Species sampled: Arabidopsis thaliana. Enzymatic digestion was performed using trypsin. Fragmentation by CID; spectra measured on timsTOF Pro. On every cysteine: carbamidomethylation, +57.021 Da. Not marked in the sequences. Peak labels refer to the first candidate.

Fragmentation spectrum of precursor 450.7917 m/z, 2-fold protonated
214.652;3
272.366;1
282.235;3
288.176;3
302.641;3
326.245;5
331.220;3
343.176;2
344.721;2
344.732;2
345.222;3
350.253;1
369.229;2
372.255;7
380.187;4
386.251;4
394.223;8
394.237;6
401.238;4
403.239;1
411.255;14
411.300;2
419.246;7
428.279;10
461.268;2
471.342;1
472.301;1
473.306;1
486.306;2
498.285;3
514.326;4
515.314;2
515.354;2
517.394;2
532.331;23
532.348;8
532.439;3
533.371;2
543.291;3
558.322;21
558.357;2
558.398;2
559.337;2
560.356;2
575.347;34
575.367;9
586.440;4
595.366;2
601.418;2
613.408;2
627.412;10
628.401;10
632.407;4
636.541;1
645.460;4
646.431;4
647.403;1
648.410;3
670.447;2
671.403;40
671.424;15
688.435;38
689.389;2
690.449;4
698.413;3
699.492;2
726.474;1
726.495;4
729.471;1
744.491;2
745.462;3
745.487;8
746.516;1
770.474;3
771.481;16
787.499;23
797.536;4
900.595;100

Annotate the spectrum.
671.403 → y5-17
688.435 → y5
575.347 → y4
787.499 → y6
558.322 → y4-17
411.255 → y3-17
428.279 → y3
326.245 → b3
331.220 → y2
288.176 → y4^2
770.474 → y6-17
344.721 → y5^2
473.306 → b4
726.474 → b6

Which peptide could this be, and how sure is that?
LVIFPRR
Conf.: 98%
Next best: n/a

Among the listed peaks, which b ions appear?
b3, b4 and b6.